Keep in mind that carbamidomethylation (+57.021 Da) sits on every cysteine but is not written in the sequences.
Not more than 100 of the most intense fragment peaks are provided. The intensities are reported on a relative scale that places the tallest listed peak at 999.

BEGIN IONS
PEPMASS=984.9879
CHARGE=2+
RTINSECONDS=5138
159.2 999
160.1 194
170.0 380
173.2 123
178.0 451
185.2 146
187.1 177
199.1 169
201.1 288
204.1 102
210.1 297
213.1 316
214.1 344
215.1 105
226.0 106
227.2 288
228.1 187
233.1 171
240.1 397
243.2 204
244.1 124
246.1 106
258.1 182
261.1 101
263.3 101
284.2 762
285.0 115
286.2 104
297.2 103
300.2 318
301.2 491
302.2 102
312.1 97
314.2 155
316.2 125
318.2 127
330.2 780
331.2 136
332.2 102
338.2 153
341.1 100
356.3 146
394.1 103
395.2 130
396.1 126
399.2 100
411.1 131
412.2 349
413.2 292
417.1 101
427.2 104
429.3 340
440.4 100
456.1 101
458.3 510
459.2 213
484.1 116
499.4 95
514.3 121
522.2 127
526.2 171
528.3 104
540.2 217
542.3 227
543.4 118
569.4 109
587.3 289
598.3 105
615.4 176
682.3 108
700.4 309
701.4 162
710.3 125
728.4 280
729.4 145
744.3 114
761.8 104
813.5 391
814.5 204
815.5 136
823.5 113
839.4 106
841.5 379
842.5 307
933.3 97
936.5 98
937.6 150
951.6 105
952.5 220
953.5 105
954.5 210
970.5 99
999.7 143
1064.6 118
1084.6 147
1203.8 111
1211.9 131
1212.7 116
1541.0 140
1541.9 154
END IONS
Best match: WNQPESDLWLIEKPDV - 0.99
Theoretical neutral mass: 1967.9629 Da
Error: -0.8 ppm
Share of listed intensity explained: 32%
Observed mass: 1967.961 Da
Order not shown by the fragments: W1-N2, E5-L8, D15-V16
Labelled peaks: y2 233.1, y3 330.2, y4 458.3, y5 587.3, y6 700.4, y7 813.5, y8 999.7, y13 1541.0, b2 301.2, b3 429.3, b4 526.2, b8 970.5, y5-18 569.4, b2-17 284.2, b3-18 411.1, b3-17 412.2, b7-18 839.4, b8-18 952.5, y4 isotope 459.2, y6 isotope 701.4, y7 isotope 814.5, y13 isotope 1541.9

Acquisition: Digestion: trypsin. The method of fragmentation was HCD. Fragments were measured at unit resolution, so match them within 0.5 m/z.